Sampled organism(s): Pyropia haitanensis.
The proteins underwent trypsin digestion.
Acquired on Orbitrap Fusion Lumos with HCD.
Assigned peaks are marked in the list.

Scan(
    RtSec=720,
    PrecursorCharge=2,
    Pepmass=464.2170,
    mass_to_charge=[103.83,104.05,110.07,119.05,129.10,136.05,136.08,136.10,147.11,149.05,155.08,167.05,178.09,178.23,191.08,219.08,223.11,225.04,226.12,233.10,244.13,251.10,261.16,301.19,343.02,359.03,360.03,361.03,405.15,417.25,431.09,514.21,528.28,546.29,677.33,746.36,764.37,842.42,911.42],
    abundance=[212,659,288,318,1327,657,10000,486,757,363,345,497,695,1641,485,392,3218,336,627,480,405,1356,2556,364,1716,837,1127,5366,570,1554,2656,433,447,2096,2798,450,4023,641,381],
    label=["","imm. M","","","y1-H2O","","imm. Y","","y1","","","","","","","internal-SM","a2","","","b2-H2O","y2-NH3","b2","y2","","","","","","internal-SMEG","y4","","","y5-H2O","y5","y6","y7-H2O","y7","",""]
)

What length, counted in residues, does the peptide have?
8 residues long.

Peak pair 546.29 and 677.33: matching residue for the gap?
Gap of 131.04 observed, consistent with residue mass 131.04 for methionine (M).

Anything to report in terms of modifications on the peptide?
Nope.

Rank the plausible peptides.
#1 YSMEGVNK: 0.99

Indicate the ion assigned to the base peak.
m/z: 136.08 | Ion: imm. Y | Description: the immonium ion of tyrosine